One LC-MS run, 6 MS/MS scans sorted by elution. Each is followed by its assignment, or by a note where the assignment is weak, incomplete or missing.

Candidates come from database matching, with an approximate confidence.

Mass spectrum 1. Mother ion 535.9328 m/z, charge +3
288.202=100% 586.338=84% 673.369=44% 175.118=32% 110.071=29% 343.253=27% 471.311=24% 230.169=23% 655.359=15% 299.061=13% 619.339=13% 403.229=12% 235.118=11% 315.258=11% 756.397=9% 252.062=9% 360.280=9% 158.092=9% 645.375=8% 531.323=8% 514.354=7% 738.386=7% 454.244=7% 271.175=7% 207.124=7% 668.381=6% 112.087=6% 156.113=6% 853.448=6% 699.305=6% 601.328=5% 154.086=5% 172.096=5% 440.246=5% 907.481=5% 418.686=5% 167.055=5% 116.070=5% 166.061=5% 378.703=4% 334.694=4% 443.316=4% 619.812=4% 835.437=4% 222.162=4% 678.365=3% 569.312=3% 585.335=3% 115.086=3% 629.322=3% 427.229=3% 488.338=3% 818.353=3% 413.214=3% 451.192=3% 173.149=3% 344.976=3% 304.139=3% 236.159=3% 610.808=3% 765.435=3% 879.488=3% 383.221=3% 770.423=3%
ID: not identified

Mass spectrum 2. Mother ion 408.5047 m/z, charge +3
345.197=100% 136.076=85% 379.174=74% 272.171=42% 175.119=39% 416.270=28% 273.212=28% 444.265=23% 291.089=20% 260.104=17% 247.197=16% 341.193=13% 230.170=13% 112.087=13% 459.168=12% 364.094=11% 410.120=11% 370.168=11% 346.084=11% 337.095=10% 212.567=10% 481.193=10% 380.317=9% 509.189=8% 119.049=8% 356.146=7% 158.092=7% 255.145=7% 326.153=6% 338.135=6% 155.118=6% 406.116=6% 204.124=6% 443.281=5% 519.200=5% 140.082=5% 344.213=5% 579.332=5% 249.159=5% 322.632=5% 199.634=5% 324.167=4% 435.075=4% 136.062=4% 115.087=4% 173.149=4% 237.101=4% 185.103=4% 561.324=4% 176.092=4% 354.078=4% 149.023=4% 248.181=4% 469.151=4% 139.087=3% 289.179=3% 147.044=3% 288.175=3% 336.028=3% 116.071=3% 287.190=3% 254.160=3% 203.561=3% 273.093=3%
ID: unknown

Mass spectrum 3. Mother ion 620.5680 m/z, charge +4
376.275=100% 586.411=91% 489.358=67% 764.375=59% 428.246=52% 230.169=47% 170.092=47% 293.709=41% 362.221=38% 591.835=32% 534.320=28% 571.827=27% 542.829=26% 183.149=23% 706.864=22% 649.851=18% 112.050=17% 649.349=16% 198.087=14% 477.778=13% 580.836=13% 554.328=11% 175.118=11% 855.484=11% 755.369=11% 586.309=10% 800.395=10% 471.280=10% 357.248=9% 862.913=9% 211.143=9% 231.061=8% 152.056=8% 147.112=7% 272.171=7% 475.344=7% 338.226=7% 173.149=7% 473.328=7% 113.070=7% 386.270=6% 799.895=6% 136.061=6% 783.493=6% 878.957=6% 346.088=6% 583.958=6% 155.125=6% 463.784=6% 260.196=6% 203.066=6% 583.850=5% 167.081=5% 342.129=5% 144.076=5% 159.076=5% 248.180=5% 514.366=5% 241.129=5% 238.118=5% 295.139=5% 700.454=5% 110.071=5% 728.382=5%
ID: no reliable match

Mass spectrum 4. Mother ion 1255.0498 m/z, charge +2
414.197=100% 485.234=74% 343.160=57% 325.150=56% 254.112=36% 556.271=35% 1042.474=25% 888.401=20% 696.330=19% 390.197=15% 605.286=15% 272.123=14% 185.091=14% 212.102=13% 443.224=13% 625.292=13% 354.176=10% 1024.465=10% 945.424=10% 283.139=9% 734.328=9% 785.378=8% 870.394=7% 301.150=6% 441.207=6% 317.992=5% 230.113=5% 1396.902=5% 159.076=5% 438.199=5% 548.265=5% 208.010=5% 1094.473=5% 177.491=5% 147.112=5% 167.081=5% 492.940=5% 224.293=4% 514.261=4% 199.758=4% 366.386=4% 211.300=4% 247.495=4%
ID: unknown

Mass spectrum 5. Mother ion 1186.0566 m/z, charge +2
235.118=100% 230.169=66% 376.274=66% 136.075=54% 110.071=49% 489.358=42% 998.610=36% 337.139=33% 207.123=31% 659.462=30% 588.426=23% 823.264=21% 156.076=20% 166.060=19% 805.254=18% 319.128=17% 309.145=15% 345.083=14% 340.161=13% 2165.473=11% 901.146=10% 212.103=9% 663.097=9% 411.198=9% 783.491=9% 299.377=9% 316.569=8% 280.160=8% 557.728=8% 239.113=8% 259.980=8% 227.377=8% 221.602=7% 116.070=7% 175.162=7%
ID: no reliable match

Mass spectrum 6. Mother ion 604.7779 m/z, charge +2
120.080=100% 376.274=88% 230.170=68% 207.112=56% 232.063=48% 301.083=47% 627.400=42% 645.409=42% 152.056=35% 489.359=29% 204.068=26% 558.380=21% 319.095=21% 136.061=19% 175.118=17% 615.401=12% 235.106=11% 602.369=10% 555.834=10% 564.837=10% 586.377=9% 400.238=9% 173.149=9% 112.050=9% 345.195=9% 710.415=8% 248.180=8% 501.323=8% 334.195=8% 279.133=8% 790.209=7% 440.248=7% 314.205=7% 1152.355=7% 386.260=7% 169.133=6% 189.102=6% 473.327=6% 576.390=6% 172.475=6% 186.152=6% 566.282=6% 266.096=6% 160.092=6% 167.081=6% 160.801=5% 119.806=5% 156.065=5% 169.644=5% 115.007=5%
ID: no reliable match

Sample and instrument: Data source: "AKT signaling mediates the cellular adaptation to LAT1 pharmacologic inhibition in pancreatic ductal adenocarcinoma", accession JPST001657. Sample origin: Homo sapiens. Proteolysis was carried out with trypsin. Spectrometer: Q Exactive.